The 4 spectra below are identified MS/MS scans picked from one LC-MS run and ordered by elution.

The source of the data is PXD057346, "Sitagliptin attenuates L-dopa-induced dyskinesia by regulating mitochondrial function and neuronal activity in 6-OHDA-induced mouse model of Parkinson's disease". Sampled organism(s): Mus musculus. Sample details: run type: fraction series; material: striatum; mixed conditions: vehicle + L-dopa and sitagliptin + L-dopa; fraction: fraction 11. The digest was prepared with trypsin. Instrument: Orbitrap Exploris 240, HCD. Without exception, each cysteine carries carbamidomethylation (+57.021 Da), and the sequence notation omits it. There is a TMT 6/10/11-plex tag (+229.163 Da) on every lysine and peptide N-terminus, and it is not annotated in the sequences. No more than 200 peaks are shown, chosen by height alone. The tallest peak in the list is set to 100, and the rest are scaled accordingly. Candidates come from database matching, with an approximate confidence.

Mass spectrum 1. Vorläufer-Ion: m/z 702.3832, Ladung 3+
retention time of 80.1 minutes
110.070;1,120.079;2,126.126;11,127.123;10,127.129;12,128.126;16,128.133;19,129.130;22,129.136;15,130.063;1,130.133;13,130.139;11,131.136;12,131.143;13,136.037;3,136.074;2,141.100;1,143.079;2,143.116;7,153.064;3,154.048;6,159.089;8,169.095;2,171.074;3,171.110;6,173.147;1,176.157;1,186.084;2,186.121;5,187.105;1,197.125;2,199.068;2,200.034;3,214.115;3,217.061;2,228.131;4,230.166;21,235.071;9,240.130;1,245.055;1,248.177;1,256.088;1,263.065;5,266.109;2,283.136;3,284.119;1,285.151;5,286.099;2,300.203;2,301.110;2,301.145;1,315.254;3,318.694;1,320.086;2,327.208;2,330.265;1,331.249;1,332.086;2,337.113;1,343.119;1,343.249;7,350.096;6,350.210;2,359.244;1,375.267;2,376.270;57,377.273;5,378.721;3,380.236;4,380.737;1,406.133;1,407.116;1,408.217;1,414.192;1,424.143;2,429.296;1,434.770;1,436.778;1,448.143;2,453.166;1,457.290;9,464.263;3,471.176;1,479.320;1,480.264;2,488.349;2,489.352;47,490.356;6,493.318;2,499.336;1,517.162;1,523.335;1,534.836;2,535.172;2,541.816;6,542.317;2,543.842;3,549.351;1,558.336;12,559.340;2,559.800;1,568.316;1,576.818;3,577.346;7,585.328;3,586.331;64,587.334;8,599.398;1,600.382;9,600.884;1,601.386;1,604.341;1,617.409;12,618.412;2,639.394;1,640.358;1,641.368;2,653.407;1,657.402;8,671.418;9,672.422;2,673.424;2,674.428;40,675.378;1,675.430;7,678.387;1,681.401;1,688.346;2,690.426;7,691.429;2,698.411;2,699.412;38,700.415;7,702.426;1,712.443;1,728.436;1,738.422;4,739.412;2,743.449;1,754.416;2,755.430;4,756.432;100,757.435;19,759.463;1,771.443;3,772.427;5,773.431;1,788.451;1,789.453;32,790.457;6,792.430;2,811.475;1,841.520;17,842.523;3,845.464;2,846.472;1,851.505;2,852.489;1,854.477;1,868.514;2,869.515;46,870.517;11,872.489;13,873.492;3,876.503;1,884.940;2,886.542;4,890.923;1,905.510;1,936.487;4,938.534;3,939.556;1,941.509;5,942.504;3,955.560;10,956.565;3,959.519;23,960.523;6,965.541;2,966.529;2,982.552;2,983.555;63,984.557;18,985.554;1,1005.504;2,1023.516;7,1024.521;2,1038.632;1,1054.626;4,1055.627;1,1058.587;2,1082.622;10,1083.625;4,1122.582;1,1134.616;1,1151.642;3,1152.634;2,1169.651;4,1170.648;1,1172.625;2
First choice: LNEIGLNVSM(+15.99)DGQLK
How sure: firm, 99%
Fragment ions:
reporter ion 126.126
reporter ion 127.123
reporter ion 127.129
reporter ion 128.126
reporter ion 128.133
reporter ion 129.130
reporter ion 129.136
reporter ion 130.133
reporter ion 130.139
reporter ion 131.136
reporter ion 131.143
internal IG-CO 143.116
internal VS-H2O 169.095
internal IG 171.110
internal GQ 186.084
internal NV-CO 186.121
internal VS 187.105
internal NV 214.115
internal SM(+15.99)-H2O 217.061
internal LN 228.131
cleaved tag 230.166
internal SM(+15.99) 235.071
internal M(+15.99)D 263.065
internal NVS-H2O 283.136
internal GLN 285.151
internal DGQ 301.110
internal NVS 301.145
a1+ 315.254
internal M(+15.99)DG 320.086
internal SM(+15.99)D-H2O 332.086
b1+ 343.249
internal SM(+15.99)D 350.096
y1-NH3+ 359.244
y1+ 376.270
y1+ iso1 377.273
internal SM(+15.99)DG 407.116
internal NEIG 414.192
a2+ 429.296
internal M(+15.99)DGQ 448.143
b2+ 457.290
y2+ 489.352
y2+ iso1 490.356
a3+ 558.336
a3+ iso1 559.340
b3-H2O+ 568.316
b3+ 586.331
b3+ iso1 587.334
y3-H2O+ 599.398
y3-NH3+ 600.382
y3-NH3+ iso1 601.386
y3+ 617.409
y3+ iso1 618.412
y4-NH3+ 657.402
a4+ 671.418
a4+ iso1 672.422
y4+ 674.428
y4+ iso1 675.430
b4-H2O+ 681.401
b4+ 699.412
b4+ iso1 700.415
a5+ 728.436
b5-H2O+ 738.422
b5-NH3+ 739.412
b5+ 756.432
b5+ iso1 757.435
y5-H2O+ 771.443
y5-NH3+ 772.427
y5-NH3+ iso1 773.431
y5+ 789.453
y5+ iso1 790.457
a6+ 841.520
a6+ iso1 842.523
b6-H2O+ 851.505
b6-NH3+ 852.489
b6+ 869.515
b6+ iso1 870.517
y6-CH4SO+ 872.489
y6-CH4SO+ iso1 873.492
y6+ 936.487
a7+ 955.560
a7+ iso1 956.565
y7-CH4SO+ 959.519
y7-CH4SO+ iso1 960.523
b7-H2O+ 965.541
b7-NH3+ 966.529
b7+ 983.555
b7+ iso1 984.557
b7+ iso2 985.554
y7-H2O+ 1005.504
y7+ 1023.516
y7+ iso1 1024.521
a8+ 1054.626
a8+ iso1 1055.627
y8-CH4SO+ 1058.587
b8+ 1082.622
b8+ iso1 1083.625
y8+ 1122.582
b9-H2O+ 1151.642
b9+ 1169.651
b9+ iso1 1170.648
y9-CH4SO+ 1172.625

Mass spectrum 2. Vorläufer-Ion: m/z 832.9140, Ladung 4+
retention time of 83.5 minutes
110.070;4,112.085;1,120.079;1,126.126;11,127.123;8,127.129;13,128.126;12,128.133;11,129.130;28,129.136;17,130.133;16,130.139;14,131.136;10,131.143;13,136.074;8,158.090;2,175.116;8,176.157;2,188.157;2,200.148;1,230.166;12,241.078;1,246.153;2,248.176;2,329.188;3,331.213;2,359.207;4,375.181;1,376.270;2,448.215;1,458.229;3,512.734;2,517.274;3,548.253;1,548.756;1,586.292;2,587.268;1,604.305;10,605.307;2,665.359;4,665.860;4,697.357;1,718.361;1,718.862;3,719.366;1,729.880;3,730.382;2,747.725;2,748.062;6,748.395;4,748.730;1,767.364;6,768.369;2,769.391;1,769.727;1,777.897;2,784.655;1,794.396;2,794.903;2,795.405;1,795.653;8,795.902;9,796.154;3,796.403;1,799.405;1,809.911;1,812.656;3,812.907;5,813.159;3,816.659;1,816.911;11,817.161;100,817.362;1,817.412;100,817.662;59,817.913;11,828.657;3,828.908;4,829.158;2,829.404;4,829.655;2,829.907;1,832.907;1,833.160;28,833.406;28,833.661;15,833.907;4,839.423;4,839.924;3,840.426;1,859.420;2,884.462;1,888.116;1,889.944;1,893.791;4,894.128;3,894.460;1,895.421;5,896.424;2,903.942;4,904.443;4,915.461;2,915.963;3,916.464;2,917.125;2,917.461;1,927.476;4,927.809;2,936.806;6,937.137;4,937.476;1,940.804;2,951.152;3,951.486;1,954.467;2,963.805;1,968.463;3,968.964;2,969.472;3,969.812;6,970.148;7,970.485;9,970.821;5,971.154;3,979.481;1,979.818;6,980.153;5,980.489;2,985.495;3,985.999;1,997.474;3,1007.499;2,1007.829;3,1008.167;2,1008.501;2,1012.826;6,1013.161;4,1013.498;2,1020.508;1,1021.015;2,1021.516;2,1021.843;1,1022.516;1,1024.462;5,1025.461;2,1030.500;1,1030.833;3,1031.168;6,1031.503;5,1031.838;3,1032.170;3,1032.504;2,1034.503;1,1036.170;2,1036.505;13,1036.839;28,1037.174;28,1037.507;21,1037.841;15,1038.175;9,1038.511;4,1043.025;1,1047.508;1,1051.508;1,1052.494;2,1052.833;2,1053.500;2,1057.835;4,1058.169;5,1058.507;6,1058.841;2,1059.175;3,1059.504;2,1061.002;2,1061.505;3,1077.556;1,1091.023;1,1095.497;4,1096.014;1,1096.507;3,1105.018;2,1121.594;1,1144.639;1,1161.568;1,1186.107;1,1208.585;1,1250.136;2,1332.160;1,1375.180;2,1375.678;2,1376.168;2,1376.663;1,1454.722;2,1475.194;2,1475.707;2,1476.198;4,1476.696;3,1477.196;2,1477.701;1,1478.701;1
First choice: ESASYQEALARLEEEGQSLKEEM(+15.99)AR
How sure: firm, 99%
Fragment ions:
imm(R-NH3) 112.085
reporter ion 126.126
reporter ion 127.123
reporter ion 127.129
reporter ion 128.126
reporter ion 128.133
reporter ion 129.130
reporter ion 129.136
reporter ion 130.133
reporter ion 130.139
reporter ion 131.136
reporter ion 131.143
imm(Y) 136.074
y1-NH3+ 158.090
y1+ 175.116
cleaved tag 230.166
y2+ 246.153
y3-CH4SO+ 329.188
a1+ 331.213
b1+ 359.207
y4-CH4SO+ 458.229
b3+ 517.274
b4-H2O+ 586.292
y5-CH4SO+ 587.268
b4+ 604.305
b4+ iso1 605.307
y10-CH4SO++ 665.359
y10-CH4SO++ iso1 665.860
y10++ 697.357
b11++ 718.361
b5+ 767.364
b5+ iso1 768.369
parent-CH4SO++++ 816.911
parent-NH3++++ 828.657
parent-NH3++++ iso1 828.908
parent-NH3++++ iso2 829.158
parent-NH3++++ iso3 829.404
parent++++ 832.907
b13++ 839.423
b13++ iso1 839.924
b13++ iso2 840.426
b6+ 895.421
b6+ iso1 896.424
b14++ 903.942
b14++ iso1 904.443
b15++ 968.463
b15++ iso1 968.964
b15++ iso2 969.472
b22+++ 979.481
b7+ 1024.462
b7+ iso1 1025.461
b17-NH3++ 1052.494
b17++ 1061.002
b17++ iso1 1061.505
b8+ 1095.497
b8+ iso1 1096.507
y7+ 1121.594
y8-CH4SO+ 1144.639
b9+ 1208.585

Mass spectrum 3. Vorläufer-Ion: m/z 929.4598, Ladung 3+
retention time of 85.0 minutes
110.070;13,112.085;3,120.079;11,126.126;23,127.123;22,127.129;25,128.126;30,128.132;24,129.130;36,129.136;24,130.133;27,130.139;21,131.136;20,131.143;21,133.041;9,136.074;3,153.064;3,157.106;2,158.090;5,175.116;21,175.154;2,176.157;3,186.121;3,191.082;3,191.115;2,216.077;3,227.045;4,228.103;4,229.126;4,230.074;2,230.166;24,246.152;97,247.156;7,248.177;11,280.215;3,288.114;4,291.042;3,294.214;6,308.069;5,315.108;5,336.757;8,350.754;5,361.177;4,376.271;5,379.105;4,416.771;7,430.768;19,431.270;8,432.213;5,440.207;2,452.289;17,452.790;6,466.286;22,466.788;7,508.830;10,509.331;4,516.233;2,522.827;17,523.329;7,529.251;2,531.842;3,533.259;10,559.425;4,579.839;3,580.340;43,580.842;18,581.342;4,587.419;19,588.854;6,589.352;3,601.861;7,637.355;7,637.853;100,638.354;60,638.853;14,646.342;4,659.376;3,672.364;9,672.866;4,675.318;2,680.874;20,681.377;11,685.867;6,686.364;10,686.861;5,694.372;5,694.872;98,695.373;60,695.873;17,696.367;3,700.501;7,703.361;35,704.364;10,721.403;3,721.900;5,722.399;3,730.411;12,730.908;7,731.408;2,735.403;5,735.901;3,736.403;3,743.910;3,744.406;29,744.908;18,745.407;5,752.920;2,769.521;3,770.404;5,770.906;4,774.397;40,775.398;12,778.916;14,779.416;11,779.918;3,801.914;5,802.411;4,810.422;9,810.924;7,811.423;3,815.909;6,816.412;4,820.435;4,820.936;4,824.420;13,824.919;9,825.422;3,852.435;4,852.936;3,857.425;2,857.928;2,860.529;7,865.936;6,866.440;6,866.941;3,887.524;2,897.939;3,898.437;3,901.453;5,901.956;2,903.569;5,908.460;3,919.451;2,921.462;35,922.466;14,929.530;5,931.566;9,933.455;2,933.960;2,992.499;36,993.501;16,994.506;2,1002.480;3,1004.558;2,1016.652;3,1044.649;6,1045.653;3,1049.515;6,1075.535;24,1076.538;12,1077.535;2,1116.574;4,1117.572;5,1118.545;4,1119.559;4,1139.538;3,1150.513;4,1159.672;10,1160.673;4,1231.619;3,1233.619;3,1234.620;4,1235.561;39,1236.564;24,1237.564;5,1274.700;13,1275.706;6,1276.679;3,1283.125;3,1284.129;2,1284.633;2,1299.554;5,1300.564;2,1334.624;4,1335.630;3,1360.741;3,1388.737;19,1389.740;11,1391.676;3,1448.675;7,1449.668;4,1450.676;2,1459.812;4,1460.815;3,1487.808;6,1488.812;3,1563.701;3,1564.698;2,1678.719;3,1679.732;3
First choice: KICALDDNVCM(+15.99)AFAGLTADAR
How sure: firm, 99%
Fragment ions:
imm(R-NH3) 112.085
imm(F) 120.079
reporter ion 126.126
reporter ion 127.123
reporter ion 127.129
reporter ion 128.126
reporter ion 128.132
reporter ion 129.130
reporter ion 129.136
reporter ion 130.133
reporter ion 130.139
reporter ion 131.136
reporter ion 131.143
imm(C(cam)) 133.041
y1-H2O+ 157.106
y1-NH3+ 158.090
y1+ 175.116
y2-NH3+ 229.126
internal DN 230.074
cleaved tag 230.166
y2+ 246.152
y2+ iso1 247.156
internal TAD 288.114
b1++ 294.214
internal CM(+15.99) 308.069
b2++ 350.754
y3+ 361.177
internal CM(+15.99)A 379.105
b3++ 430.768
b3++ iso1 431.270
y4+ 432.213
b4++ 466.286
b4++ iso1 466.788
y5-NH3+ 516.233
b5++ 522.827
b5++ iso1 523.329
y5+ 533.259
a1+ 559.425
b6++ 580.340
b6++ iso1 580.842
b6++ iso2 581.342
b1+ 587.419
b7++ 637.853
b7++ iso1 638.354
b7++ iso2 638.853
y6+ 646.342
b8-H2O++ 685.867
b8-NH3++ 686.364
b8-NH3++ iso1 686.861
b8++ 694.872
b8++ iso1 695.373
b8++ iso2 695.873
b2+ 700.501
y7+ 703.361
y7+ iso1 704.364
b9-H2O++ 735.403
b9-H2O++ iso1 735.901
b9-H2O++ iso2 736.403
b9++ 744.406
b9++ iso1 744.908
b9++ iso2 745.407
y8+ 774.397
y8+ iso1 775.398
b10-NH3++ 815.909
b10-NH3++ iso1 816.412
b10++ 824.420
b10++ iso1 824.919
b10++ iso2 825.422
b3+ 860.529
b11++ 897.939
b11++ iso1 898.437
a4+ 903.569
y9+ 921.462
y9+ iso1 922.466
b4+ 931.566
b12++ 933.455
b12++ iso1 933.960
y10+ 992.499
y10+ iso1 993.501
y10+ iso2 994.506
a5+ 1016.652
b5+ 1044.649
b5+ iso1 1045.653
y11-CH4SO+ 1075.535
y11-CH4SO+ iso1 1076.538
y11-CH4SO+ iso2 1077.535
b16-H2O++ 1118.545
y11+ 1139.538
b6+ 1159.672
b6+ iso1 1160.673
y12-CH4SO+ 1235.561
y12-CH4SO+ iso1 1236.564
y12-CH4SO+ iso2 1237.564
b7+ 1274.700
b7+ iso1 1275.706
y12+ 1299.554
y12+ iso1 1300.564
y13-CH4SO+ 1334.624
y13-CH4SO+ iso1 1335.630
a8+ 1360.741
b8+ 1388.737
b8+ iso1 1389.740
y14-CH4SO+ 1448.675
y14-CH4SO+ iso1 1449.668
y14-CH4SO+ iso2 1450.676
a9+ 1459.812
a9+ iso1 1460.815
b9+ 1487.808
b9+ iso1 1488.812
y15-CH4SO+ 1563.701
y15-CH4SO+ iso1 1564.698
y16-CH4SO+ 1678.719
y16-CH4SO+ iso1 1679.732

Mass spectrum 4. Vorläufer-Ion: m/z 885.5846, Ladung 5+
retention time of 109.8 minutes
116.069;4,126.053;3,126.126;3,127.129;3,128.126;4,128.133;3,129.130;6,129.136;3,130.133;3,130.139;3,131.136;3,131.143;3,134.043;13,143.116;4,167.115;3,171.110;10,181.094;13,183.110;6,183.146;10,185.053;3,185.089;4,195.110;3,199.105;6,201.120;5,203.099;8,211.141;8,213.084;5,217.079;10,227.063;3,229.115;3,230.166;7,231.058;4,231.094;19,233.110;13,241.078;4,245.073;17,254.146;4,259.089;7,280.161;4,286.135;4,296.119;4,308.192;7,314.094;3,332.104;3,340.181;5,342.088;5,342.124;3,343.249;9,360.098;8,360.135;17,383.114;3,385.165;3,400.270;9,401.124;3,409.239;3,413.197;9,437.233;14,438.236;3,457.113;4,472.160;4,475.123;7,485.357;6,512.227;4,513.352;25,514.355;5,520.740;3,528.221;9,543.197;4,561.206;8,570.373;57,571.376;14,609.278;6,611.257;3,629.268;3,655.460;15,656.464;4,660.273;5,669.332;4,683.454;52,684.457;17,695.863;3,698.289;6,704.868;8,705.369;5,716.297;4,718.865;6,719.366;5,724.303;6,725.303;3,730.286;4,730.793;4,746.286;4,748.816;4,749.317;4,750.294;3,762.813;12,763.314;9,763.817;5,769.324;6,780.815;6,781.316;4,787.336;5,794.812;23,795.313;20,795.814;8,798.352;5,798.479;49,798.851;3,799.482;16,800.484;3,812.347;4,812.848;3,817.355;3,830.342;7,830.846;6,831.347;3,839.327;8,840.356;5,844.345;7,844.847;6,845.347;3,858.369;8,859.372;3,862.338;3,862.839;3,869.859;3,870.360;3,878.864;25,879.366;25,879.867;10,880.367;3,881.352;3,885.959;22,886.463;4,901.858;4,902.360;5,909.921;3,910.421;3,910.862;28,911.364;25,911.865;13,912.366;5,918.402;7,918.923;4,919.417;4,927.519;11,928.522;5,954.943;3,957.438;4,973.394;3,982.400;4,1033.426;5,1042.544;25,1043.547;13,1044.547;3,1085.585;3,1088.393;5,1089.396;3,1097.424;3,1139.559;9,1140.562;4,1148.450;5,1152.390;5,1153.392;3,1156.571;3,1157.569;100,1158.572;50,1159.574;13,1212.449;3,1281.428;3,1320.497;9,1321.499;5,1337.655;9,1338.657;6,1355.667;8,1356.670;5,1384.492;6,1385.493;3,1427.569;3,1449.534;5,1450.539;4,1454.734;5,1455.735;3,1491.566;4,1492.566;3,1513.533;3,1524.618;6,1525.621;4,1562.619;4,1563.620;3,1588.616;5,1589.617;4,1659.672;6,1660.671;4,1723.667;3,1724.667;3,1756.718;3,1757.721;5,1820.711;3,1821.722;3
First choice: LGLGIDEDDPTVDDTSAAVTEEMPPLEGDDDTSRM(+15.99)EEVD
How sure: good, 90%
Fragment ions:
reporter ion 126.126
reporter ion 127.129
reporter ion 128.126
reporter ion 128.133
reporter ion 129.130
reporter ion 129.136
reporter ion 130.133
reporter ion 130.139
reporter ion 131.136
reporter ion 131.143
y1+ 134.043
internal GL-CO 143.116
internal PP-CO 167.115
internal GL 171.110
internal PT-H2O 181.094
internal TV-H2O 183.110
internal PL-CO 183.146
internal DP-CO 185.089
internal PP 195.110
internal PT 199.105
internal TV 201.120
internal TE-CO 203.099
internal PL 211.141
internal DP 213.084
internal DT 217.079
internal DE-H2O 227.063
internal ID 229.115
cleaved tag 230.166
internal DD 231.058
internal TE 231.094
y2+ 233.110
internal EE-H2O 241.078
internal DE 245.073
internal EE 259.089
internal GID 286.135
internal PPL 308.192
internal DDT-H2O 314.094
internal DDT 332.104
internal PLE 340.181
internal DED-H2O 342.088
internal TEE-H2O 342.124
b1+ 343.249
internal DED 360.098
internal TEE 360.135
b2+ 400.270
internal DPTV 413.197
internal PPLE 437.233
internal PPLE iso1 438.236
internal DEDD 475.123
a3+ 485.357
internal PLEGD 512.227
b3+ 513.352
b3+ iso1 514.355
internal PTVDD 528.221
b4+ 570.373
b4+ iso1 571.376
internal PPLEGD 609.278
internal PTVDDT 629.268
a5+ 655.460
a5+ iso1 656.464
b5+ 683.454
b5+ iso1 684.457
b6+ 798.479
b6+ iso1 799.482
b6+ iso2 800.484
y7-CH4SO+ 817.355
y15-CH4SO++ 830.342
y15-CH4SO++ iso1 830.846
y15-CH4SO++ iso2 831.347
y15++ 862.338
y15++ iso1 862.839
y16-CH4SO++ 878.864
y16-CH4SO++ iso1 879.366
y16-CH4SO++ iso2 879.867
y16-CH4SO++ iso3 880.367
y7+ 881.352
y16-H2O++ 901.858
y16-H2O++ iso1 902.360
y16++ 910.862
y16++ iso1 911.364
y16++ iso2 911.865
y16++ iso3 912.366
y8-CH4SO+ 918.402
b7+ 927.519
b7+ iso1 928.522
y8+ 982.400
y9-CH4SO+ 1033.426
b8+ 1042.544
b8+ iso1 1043.547
b8+ iso2 1044.547
y9+ 1097.424
b9-H2O+ 1139.559
b9-H2O+ iso1 1140.562
y10-CH4SO+ 1148.450
b9+ 1157.569
b9+ iso1 1158.572
b9+ iso2 1159.574
y10+ 1212.449
y12-CH4SO+ 1320.497
y12-CH4SO+ iso1 1321.499
b11-H2O+ 1337.655
b11-H2O+ iso1 1338.657
b11+ 1355.667
b11+ iso1 1356.670
y12+ 1384.492
y12+ iso1 1385.493
y13-CH4SO+ 1449.534
y13-CH4SO+ iso1 1450.539
b12+ 1454.734
b12+ iso1 1455.735
y13+ 1513.533
y14-CH4SO+ 1562.619
y14-CH4SO+ iso1 1563.620
y15-CH4SO+ 1659.672
y15-CH4SO+ iso1 1660.671
y15+ 1723.667
y15+ iso1 1724.667
y16-CH4SO+ 1756.718
y16-CH4SO+ iso1 1757.721
y16+ 1820.711
y16+ iso1 1821.722